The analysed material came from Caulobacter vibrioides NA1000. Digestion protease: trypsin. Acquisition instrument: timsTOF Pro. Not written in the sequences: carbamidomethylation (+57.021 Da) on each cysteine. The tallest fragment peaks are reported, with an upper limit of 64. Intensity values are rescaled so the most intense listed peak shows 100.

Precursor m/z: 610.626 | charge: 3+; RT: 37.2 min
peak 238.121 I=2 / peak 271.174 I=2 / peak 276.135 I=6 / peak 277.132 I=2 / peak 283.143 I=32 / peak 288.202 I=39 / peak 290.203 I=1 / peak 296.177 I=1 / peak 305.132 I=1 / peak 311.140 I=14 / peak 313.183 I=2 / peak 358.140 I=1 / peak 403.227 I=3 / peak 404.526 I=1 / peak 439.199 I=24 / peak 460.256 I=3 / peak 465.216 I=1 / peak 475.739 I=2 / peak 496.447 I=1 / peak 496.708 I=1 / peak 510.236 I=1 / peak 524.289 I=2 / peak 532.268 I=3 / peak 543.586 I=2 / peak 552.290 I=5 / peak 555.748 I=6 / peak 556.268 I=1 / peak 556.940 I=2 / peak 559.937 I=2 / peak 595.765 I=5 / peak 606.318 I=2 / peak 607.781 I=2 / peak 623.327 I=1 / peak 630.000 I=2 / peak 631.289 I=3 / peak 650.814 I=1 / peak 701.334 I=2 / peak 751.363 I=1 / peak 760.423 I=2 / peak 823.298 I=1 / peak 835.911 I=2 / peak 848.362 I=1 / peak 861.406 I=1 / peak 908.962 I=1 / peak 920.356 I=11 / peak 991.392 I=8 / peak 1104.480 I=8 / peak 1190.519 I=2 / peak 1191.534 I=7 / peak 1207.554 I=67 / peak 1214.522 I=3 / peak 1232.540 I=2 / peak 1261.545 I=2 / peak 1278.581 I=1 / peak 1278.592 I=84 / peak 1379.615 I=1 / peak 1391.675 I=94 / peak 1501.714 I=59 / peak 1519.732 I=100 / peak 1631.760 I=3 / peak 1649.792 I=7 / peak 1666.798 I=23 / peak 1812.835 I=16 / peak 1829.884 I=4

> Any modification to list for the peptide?
Nope.

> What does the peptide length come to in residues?
The peptide has 14 residues.

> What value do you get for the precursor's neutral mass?
In daltons, 1828.856, from (m/z − 1.00728) × 3.

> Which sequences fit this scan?
YFQIAPCFRDEDLR - 0.99

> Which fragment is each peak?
[(1519.732, "y12"), (1391.675, "y11"), (1278.592, "y10"), (1207.554, "y9"), (1501.714, "y12-18"), (288.202, "y2"), (283.143, "a2"), (439.199, "b3"), (1666.798, "y13"), (311.140, "b2"), (1649.792, "y13-17"), (555.748, "y8(2+)"), (276.135, "internal FQ"), (595.765, "y9-17(2+)"), (552.290, "b4"), (403.227, "y3"), (631.289, "y10-17(2+)"), (532.268, "y4"), (460.256, "internal FQIA"), (1190.519, "y9-17"), (524.289, "a4"), (271.174, "y2-17"), (475.739, "y7(2+)"), (751.363, "y12-18(2+)"), (623.327, "b5")]